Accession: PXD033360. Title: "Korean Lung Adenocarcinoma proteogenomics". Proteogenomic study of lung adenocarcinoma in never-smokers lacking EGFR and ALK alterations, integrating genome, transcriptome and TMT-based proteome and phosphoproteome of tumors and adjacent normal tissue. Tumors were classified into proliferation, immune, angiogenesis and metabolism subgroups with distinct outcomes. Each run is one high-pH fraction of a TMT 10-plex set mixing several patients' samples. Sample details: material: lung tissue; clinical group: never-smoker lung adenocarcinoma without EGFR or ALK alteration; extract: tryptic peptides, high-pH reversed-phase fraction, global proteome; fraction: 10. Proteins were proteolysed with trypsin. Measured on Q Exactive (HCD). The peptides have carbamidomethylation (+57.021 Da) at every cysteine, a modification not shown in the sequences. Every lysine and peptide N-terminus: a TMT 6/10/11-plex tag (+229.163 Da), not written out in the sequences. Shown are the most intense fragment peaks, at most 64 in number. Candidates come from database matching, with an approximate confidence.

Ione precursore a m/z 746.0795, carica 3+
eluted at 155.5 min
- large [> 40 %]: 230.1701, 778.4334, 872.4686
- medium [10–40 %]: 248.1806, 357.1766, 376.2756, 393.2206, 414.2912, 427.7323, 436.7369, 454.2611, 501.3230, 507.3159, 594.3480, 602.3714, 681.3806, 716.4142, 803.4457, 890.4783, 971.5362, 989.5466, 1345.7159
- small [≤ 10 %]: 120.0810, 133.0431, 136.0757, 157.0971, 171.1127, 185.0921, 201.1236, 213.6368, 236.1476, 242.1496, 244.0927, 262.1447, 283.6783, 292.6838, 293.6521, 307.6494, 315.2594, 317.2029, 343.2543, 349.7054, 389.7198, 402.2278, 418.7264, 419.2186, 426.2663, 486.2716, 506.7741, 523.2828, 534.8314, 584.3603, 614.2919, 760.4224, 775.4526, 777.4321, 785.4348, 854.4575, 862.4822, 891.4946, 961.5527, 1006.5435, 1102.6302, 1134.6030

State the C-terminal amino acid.
K (lysine).

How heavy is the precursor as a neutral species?
With 1.00728 as the proton mass, (m/z − 1.00728) × 3 = 2235.217 Da.

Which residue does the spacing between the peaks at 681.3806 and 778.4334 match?
They sit 97.0528 apart, and that matches proline (P) (residue mass 97.0528).

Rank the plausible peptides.
LASTNSSVLGADLPSSMK
How sure: 99%

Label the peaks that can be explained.
  157.0971 int(PS-CO)
  171.1127 int(LG)
  185.0921 int(PS)
  230.1701 whole tag
  242.1496 int(LGA)
  244.0927 int(GAD)
  315.2594 a1
  343.2543 b1
  357.1766 int(LGAD)
  376.2756 y1
  389.7198 y5(2+)
  414.2912 b2
  501.3230 b3
  507.3159 y2
  584.3603 b4-H2O
  594.3480 y3
  602.3714 b4
  681.3806 y4
  716.4142 b5
  760.4224 y5-H2O
  775.4526 a6
  778.4334 y5
  785.4348 b6-H2O
  803.4457 b6
  862.4822 a7
  872.4686 b7-H2O
  890.4783 b7
  961.5527 a8
  971.5362 b8-H2O
  989.5466 b8
  1006.5435 y7
  1102.6302 b9
  1134.6030 y9
  1345.7159 b12

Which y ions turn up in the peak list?
y1, y2, y3, y4, y5, y7 and y9.

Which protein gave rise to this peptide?
Treacle protein (TCOF1, Q13428), residues 105 to 122.